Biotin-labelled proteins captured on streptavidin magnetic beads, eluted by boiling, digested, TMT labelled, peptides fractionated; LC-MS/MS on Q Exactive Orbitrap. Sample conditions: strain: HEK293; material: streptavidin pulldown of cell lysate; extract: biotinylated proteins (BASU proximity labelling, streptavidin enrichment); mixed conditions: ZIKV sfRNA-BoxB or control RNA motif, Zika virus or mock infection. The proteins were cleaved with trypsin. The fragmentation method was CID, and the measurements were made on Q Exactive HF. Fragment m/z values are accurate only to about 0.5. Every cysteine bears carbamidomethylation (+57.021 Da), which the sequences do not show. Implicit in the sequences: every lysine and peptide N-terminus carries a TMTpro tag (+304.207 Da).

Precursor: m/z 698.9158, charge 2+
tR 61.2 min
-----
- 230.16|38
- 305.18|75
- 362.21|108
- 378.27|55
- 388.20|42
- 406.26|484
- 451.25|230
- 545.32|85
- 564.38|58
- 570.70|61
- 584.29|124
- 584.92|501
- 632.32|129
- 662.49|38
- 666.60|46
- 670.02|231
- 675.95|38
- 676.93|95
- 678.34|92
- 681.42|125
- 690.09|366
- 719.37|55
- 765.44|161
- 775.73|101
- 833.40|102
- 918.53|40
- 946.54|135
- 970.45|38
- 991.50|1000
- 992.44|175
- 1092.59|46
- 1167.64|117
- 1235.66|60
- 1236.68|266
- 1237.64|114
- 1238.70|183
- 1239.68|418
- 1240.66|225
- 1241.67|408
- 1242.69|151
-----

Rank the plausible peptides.
TPESNIK 0.95

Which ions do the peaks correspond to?
991.50 is y6; 406.26 is b1; 690.09 is precursor-H2O^2; 451.25 is y1; 992.44 is y6+i; 765.44 is y4; 946.54 is b6; 632.32 is b3; 833.40 is b5; 678.34 is y3; 564.38 is y2; 719.37 is b4; 378.27 is a1; 918.53 is a6

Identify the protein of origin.
Elongator complex protein 4 (ELP4, Q96EB1), residues 151 to 157.